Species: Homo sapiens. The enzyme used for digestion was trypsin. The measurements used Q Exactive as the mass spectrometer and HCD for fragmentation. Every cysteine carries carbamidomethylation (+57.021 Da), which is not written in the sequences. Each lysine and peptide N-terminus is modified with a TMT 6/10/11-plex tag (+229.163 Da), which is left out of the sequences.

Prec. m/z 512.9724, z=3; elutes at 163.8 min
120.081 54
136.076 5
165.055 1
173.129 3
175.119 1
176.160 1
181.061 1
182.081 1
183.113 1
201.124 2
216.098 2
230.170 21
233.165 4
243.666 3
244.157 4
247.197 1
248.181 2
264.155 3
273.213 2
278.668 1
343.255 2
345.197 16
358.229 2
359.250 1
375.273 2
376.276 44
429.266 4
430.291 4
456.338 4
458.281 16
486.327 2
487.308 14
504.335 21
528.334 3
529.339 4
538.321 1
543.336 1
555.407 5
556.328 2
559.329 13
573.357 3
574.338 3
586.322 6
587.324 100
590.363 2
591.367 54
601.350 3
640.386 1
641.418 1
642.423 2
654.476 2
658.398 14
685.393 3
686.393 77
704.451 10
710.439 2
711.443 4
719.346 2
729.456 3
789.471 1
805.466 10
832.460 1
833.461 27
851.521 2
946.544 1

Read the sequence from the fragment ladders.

For precursor m/z 512.9724 and charge 3+: neutral mass 1535.895 Da.

y series, C-terminal residue first, counted from water plus a proton (19.018):
y1 376.276: +357.258 = K(+229.16)
y2 504.335: +128.059 = Q
y3 591.367: +87.032 = S
y4 704.451: +113.084 = L/I
y5 851.521: +147.070 = F
Remaining mass between the last y ion and MH+: 685.38 = a gap (residues unknown)

b series, N-terminal residue first, counted from a proton (1.007):
b1 345.197: +344.190 = D with the terminal +229.16
b2 458.281: +113.084 = L/I
b3 587.324: +129.043 = E
b4 686.393: +99.069 = V
b5 833.461: +147.068 = F
b6 946.544: +113.083 = L/I
Remaining mass between the last b ion and MH+ - H2O: 572.35 = a gap (residues unknown)

The peptide in the match is DLEVFLSQK, at 1535.896 Da by calculation. Caveat: nothing in these steps tells L from I.

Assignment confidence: 99%
Peak annotations: {"120.08": "F immonium", "173.13": "LS-CO internal", "183.11": "LS-H2O internal", "201.12": "LS internal", "216.10": "SQ internal", "230.17": "intact tag", "244.16": "y2-NH3++", "345.20": "b1", "359.25": "y1-NH3", "376.28": "y1", "430.29": "a2", "458.28": "b2", "486.33": "y2-H2O", "487.31": "y2-NH3", "504.34": "y2", "559.33": "a3", "573.36": "y3-H2O", "574.34": "y3-NH3", "587.32": "b3", "591.37": "y3", "658.40": "a4", "686.39": "b4", "704.45": "y4", "805.47": "a5", "833.46": "b5", "851.52": "y5", "946.54": "b6"}